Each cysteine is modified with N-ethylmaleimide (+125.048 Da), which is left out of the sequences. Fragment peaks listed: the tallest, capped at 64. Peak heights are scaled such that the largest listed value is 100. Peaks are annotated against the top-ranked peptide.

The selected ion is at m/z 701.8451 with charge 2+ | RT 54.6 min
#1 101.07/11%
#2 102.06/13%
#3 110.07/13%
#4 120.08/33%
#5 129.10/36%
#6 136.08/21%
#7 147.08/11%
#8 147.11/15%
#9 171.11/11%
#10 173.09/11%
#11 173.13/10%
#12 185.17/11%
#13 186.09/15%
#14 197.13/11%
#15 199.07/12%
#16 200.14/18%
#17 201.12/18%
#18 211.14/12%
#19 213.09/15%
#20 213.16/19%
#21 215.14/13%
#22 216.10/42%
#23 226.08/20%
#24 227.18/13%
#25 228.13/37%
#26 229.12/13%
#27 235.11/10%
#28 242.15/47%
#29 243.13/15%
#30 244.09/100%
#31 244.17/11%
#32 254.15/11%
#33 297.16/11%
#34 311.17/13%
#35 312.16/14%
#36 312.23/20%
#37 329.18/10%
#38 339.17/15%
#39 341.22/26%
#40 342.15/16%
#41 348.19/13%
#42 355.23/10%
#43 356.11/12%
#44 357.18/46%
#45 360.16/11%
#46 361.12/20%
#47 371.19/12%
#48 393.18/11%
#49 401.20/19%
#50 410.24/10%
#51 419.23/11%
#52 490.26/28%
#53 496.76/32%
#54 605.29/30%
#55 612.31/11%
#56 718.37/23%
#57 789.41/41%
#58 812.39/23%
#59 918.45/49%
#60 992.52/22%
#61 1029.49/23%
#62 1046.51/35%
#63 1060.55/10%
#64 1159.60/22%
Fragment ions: 101.07 immonium Q, 102.06 immonium E, 129.10 y1-H2O, 147.11 y1, 186.09 AN internal, 201.12 LD-CO internal, 215.14 EL-CO internal, 216.10 a2, 226.08 b2-H2O, 229.12 LD internal, 242.15 LQ internal, 243.13 EL internal, 244.09 b2, 329.18 a3, 339.17 b3-H2O, 348.19 y3, 357.18 b3, 371.19 ELQ internal, 419.23 y4, 490.26 y5, 605.29 y6, 718.37 y7, 789.41 y8, 918.45 y9, 1029.49 y10-NH3, 1046.51 y10, 1159.60 y11
Best hit: NELQEALDAANSK
Conf.: 99%
PTMs: none
Theoretical neutral mass: 1401.6736 Da
Share of listed intensity explained: 55%
Bonds covered: 10 of 12
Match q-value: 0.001
Protein match: Myosin-4 (unc-54, P02566)
Position in protein: 1407-1419
Species: Caenorhabditis elegans
Peptide ends: one end was not made by the enzyme
Order taken from the database: N1-E2, N11-S12

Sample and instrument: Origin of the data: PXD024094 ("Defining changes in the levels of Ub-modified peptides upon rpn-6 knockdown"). The sample was prepared from Caenorhabditis elegans. Experimental condition: material: whole worms; genotype: wild type; time: day 5 of adulthood; extract: diGly (K-ε-GG) peptide enrichment; treatment: vector RNAi (control). The proteins had been digested by trypsin. MS instrument: Q Exactive HF | fragmentation: HCD.